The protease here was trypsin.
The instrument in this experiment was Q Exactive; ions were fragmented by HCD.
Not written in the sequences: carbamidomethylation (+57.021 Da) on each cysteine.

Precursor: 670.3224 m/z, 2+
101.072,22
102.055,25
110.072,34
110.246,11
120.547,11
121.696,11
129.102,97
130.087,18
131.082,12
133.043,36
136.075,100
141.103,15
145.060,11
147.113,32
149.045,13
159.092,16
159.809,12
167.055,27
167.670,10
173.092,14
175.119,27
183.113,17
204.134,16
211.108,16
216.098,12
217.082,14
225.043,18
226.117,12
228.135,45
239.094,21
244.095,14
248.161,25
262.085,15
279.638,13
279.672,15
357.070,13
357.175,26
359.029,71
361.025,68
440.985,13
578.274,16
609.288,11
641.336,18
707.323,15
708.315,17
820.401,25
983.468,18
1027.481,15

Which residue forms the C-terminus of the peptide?
Lysine, written K.

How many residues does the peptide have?
Peptide length = 11 residues.

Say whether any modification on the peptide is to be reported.
Nope.

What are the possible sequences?
LNEYLESQDTK (secure, 99%)

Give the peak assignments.
147.113 is y(1), 248.161 is y(2), 578.274 is y(5), 707.323 is y(6), 820.401 is y(7), 983.468 is y(8), 228.135 is b(2), 357.175 is b(3), 129.102 is y(1)-18, 130.087 is y(1)-17, 211.108 is b(2)-17, 101.072 is imm Q, 102.055 is imm E, 136.075 is imm Y

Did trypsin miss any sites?
None were missed.

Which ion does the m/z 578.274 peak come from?
The ion y(5) gives the peak at m/z 578.274; it corresponds to the last 5 residues (SQDTK), charge 1+.